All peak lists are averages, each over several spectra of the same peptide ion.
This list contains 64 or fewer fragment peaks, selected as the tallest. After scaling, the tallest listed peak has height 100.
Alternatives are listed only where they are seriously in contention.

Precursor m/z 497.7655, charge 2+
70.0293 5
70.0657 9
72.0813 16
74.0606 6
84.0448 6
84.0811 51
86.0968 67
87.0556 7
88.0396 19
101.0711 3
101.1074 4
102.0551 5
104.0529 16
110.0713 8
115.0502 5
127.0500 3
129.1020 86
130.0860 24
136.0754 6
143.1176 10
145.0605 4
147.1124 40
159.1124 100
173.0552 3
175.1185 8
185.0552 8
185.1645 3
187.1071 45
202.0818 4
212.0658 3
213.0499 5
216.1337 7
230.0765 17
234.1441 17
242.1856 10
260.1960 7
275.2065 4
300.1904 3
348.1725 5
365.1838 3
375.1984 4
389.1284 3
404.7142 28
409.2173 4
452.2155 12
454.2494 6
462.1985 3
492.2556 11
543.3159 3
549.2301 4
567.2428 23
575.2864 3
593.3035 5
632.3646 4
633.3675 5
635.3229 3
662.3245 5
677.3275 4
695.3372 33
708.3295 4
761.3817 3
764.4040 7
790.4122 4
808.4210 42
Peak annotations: 147.1124 y1 +K, 234.1441 y2 +S, 365.1838 y3 +M, 452.2155 y4 +S, 567.2428 y5 +D, 695.3372 y6 +K, 348.1725 y6++, 808.4210 y7 +I, 404.7142 y7++, 454.2494 y8++ +V, 187.1071 b2 +SV, 300.1904 b3 +I, 543.3159 b5 +KD, 761.3817 b7 +SM, 129.1020 y1-H2O, 130.0860 y1-NH3, 216.1337 y2-H2O, 549.2301 y5-H2O, 677.3275 y6-H2O, 790.4122 y7-H2O, 159.1124 a2, 242.1856 int IK, 462.1985 int KDSM, 72.0813 immonium V, 84.0811 immonium K-NH3, 86.0968 immonium L/I, 88.0396 immonium D, 101.1074 immonium K, 104.0529 immonium M
What it could be:
* SVIKDSMSK	0.99
Molecular formula: C41H75N11O15S
Calculated monoisotopic mass: 993.5165 Da
Residues the ladder does not order: none

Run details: The sample analysed here came from Escherichia coli. Fragmented using HCD.